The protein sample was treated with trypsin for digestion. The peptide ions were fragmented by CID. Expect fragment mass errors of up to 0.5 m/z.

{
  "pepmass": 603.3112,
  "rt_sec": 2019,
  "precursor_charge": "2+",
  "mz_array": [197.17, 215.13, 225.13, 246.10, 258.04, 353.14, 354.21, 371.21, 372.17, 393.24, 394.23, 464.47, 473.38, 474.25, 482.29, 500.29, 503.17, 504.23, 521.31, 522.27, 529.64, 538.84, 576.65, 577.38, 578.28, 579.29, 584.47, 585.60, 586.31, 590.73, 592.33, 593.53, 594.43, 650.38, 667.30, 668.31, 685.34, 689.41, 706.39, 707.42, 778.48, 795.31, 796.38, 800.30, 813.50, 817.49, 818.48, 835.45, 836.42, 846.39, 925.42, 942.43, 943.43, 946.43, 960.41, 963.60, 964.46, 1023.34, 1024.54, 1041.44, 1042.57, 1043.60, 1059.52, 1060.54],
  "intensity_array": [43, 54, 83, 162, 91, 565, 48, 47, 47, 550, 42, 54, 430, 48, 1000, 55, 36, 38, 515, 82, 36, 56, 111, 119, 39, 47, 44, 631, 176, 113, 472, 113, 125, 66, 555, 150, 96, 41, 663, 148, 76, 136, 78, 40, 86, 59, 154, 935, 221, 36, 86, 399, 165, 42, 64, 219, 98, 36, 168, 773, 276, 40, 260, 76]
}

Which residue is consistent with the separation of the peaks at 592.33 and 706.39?
Difference 114.06, in line with asparagine (N) (residue mass 114.04).

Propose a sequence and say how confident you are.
{"ELQENAQFVK": "99%"}

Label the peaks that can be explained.
246.10: y2
393.24: y3
521.31: y4
592.33: y5
706.39: y6
835.45: y7
963.60: y8
538.84: y9^2
371.21: b3
500.29: b4
685.34: b6
813.50: b7
960.41: b8
1059.52: b9
504.23: y4-NH3
689.41: y6-NH3
817.49: y7-H2O
818.48: y7-NH3
946.43: y8-NH3
225.13: b2-H2O
353.14: b3-H2O
667.30: b6-H2O
795.31: b7-H2O
942.43: b8-H2O
1041.44: b9-H2O
215.13: a2
586.31: a5
482.29: y8^2 or b4-H2O
594.43: prec-H2O^2
394.23: y3 M+1
522.27: y4 M+1
593.53: y5 M+1
707.42: y6 M+1
836.42: y7 M+1
964.46: y8 M+1
1042.57: b9-H2O M+1
1060.54: b9 M+1

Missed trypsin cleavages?
Missed sites: 0.

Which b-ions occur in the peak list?
b3, b4, b6, b7, b8 and b9.